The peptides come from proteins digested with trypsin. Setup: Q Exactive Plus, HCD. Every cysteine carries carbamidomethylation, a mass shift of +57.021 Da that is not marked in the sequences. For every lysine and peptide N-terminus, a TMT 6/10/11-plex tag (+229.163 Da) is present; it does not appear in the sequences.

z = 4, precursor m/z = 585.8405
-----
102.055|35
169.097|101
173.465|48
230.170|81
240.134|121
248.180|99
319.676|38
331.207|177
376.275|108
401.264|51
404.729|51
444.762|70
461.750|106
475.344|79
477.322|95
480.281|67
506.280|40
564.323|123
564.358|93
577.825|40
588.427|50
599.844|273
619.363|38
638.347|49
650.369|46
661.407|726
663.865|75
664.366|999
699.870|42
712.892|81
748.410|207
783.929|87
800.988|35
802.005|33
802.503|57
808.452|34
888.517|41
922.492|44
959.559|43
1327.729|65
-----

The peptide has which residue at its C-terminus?
Lysine, i.e. K.

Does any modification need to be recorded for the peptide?
No, nothing to report.

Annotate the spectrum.
376.275 (y1 +K), 477.322 (y2 +T), 564.358 (y3 +S), 661.407 (y4 +P), 331.207 (y4 2+), 888.517 (b4), 444.762 (b4 2+), 959.559 (b5 +A), 480.281 (b5 2+), 564.323 (b7 2+ +PA), 599.844 (b8 2+ +A), 1327.729 (b9 +E), 664.366 (b9 2+), 712.892 (b10 2+ +P), 748.410 (b11 2+ +A), 783.929 (b12 2+ +A), 169.097 (int AP), 240.134 (int APA), 102.055 (imm E), 230.170 (tag ion)

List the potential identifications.
KADDAPAAEPAALPSTK, probability 99%